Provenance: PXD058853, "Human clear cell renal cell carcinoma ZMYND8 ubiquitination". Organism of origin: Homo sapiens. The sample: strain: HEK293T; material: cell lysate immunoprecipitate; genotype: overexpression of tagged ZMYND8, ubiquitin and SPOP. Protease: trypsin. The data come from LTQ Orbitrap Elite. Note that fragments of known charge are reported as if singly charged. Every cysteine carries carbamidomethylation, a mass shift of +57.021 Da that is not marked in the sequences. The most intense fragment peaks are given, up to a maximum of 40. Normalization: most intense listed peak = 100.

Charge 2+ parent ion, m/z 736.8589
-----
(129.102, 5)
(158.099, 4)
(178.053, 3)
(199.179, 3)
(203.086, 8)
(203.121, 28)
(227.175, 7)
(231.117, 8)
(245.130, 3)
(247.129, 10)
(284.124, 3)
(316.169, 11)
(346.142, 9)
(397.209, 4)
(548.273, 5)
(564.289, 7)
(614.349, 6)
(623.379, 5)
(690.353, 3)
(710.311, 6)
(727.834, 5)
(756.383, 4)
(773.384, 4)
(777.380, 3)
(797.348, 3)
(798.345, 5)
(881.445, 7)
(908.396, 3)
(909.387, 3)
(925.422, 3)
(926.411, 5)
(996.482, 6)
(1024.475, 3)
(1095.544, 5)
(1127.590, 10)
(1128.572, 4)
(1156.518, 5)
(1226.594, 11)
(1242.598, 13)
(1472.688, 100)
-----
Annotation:
- a2, 203.121
- b2, 231.117
- y2, 247.129
- b3, 346.142
- y5, 548.273
- y10^2+, 564.289
- y7, 773.384
- b10, 1095.544
- b11, 1226.594
- y11, 1242.598
Best match: MVDPEKPQLGMID
Probability correct: 99%
Mods: none
Molecular formula: C63H105N15O21S2
Calculated monoisotopic mass: 1471.7051 Da
Mass error: -1.2 ppm
Backbone bonds with an ion: 6 of 12
Taxon: Homo sapiens
Neutral mass: 1471.703 Da
Termini: one end was not made by the enzyme
Order not shown by the fragments: M1-V2, P4-K6, P7-Q8, L9-G10, I12-D13